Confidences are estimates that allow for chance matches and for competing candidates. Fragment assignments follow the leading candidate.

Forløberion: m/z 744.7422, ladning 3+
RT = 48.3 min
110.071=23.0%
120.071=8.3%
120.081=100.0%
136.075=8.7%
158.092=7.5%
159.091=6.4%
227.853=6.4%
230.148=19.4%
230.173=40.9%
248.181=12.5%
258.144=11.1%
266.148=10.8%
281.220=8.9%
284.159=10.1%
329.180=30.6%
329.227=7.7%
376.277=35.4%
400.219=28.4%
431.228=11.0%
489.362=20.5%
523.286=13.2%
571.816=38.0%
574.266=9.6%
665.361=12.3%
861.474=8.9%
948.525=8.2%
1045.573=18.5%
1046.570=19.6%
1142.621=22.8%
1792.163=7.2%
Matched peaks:
mz,ion
120.08,F immonium
230.15,a3
258.14,b3
266.15,PSV-H2O internal
284.16,PSV internal
329.18,b4
376.28,y1
400.22,b5
431.23,PSVF internal
489.36,y2
523.29,y7++
571.82,y8++
665.36,b8-H2O
861.47,y5
948.53,y6
1045.57,y7
1046.57,y7 isotope
1142.62,y8
Candidate peptides:
  GTVAAPSVFIFPPSDEQLK[TMT6plex] (99%)
PTMs: a TMT 6/10/11-plex tag on K19
Formula: C101[13C]4H163N22[15N]O30
Error: +0.3 ppm
Share of listed intensity explained: 74%
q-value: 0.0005
Organism: Homo sapiens
Stretches of unproven order: G1-V3, P6-F11, D15-Q17

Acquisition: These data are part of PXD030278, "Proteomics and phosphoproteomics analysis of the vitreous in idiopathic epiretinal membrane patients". The sample was sourced from Homo sapiens. Cleavage enzyme: trypsin. Fragmentation by HCD; spectra measured on Orbitrap Exploris 480.